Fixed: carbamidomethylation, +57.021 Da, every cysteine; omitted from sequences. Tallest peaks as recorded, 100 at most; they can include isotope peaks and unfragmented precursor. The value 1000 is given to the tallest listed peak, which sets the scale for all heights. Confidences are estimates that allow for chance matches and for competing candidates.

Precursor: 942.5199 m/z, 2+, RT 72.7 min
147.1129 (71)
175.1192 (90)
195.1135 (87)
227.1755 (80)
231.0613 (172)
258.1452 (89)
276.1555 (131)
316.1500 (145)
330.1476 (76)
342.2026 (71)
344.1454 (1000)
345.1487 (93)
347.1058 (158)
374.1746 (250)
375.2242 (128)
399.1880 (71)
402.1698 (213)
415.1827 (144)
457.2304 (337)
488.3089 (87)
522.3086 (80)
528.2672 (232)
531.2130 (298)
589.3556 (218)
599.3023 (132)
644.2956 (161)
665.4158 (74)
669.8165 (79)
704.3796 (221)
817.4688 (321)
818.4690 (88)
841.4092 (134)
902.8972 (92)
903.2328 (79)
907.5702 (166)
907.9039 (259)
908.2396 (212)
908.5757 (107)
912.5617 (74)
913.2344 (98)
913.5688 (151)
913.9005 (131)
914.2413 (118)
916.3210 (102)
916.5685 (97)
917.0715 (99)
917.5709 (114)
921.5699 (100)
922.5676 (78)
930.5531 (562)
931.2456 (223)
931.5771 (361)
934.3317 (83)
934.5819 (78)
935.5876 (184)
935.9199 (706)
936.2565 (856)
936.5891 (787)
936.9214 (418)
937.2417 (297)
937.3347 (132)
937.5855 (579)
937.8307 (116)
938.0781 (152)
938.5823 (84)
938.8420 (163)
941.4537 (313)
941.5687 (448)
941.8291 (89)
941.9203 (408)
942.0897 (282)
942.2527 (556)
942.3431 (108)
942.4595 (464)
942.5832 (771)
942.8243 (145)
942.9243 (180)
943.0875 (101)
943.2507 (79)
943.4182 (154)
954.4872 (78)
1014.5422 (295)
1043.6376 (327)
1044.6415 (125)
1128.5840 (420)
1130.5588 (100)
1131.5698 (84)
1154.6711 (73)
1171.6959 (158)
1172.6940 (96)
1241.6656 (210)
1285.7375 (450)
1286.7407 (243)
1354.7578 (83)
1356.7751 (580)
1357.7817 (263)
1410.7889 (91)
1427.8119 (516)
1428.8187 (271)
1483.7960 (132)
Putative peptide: DDLLAANQIILDTLVEK, 0.99
Molecular formula: C83H142N20O29; Theoretical neutral mass: 1883.0252 Da; Bonds covered: 15 of 16; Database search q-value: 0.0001; Protein match: Glucose-1-phosphate thymidylyltransferase (rfbA, Q55689); Precursor neutral mass: 1883.025 Da; Residues whose order the peaks leave open: none
Ion assignments:
- 147.1129: y1
- 231.0613: b2
- 258.1452: y2-H2O
- 276.1555: y2
- 316.1500: a3
- 342.2026: internal DLL
- 344.1454: b3
- 345.1487: b3 isotope
- 375.2242: y3
- 457.2304: b4
- 488.3089: y4
- 528.2672: b5
- 589.3556: y5
- 599.3023: b6
- 704.3796: y6
- 817.4688: y7
- 818.4690: y7 isotope
- 841.4092: b8
- 930.5531: y8
- 954.4872: b9
- 1043.6376: y9
- 1044.6415: y9 isotope
- 1154.6711: y10-NH3
- 1171.6959: y10
- 1172.6940: y10 isotope
- 1285.7375: y11
- 1286.7407: y11 isotope
- 1356.7751: y12
- 1357.7817: y12 isotope
- 1410.7889: y13-NH3
- 1427.8119: y13
- 1428.8187: y13 isotope

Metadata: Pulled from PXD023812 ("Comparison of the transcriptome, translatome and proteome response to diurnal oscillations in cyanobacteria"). Material from Synechocystis sp. PCC 6803 substr. GT-I was analysed. Sample details: strain: PCC 6803 substrain GT-I; material: cells; medium: BG-11; setting: turbidostat photobioreactor, artificial day-night light regime, 7% CO2. Protease used: trypsin. Spectra were acquired by HCD fragmentation; the instrument was Q Exactive HF.